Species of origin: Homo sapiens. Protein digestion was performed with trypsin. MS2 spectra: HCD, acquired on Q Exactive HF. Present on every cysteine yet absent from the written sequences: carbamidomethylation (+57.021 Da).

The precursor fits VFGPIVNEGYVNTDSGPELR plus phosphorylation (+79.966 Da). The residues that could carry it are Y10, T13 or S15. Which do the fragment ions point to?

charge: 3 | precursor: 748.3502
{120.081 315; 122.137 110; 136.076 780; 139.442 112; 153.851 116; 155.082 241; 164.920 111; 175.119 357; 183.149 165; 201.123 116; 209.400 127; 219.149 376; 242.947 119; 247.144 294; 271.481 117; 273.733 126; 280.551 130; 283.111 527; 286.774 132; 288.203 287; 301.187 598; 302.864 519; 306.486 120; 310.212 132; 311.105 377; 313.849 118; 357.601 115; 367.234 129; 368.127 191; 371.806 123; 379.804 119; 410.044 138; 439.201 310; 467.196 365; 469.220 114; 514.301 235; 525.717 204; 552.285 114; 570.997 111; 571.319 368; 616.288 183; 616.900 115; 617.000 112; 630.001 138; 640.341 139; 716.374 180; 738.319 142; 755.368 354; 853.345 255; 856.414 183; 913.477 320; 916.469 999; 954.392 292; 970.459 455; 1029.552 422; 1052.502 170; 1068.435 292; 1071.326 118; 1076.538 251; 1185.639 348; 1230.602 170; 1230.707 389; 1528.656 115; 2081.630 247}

y6 at 738.319 and y7 at 853.345 can be explained by S15 but not by T13. Modification at S15 explains y7 at 853.345, y8 at 954.392 and y9 at 1068.435; modification at Y10 does not. VFGPIVNEGYVNTDS(+79.97)GPELR, with S15 as the site.

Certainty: 0.95
Peaks accounted for:
120.08	Imm-F
136.08	Imm-Y
175.12	y1
219.15	a2
247.14	b2
288.20	y2
310.21	int. PIV
367.23	int. GPIV
514.30	b5
525.72	y9-H2O++
571.32	y5
640.34	y6-H3PO4
738.32	y6
755.37	y7-H3PO4
853.35	y7
856.41	y8-H3PO4
913.48	b9
954.39	y8
1068.44	y9
1076.54	b10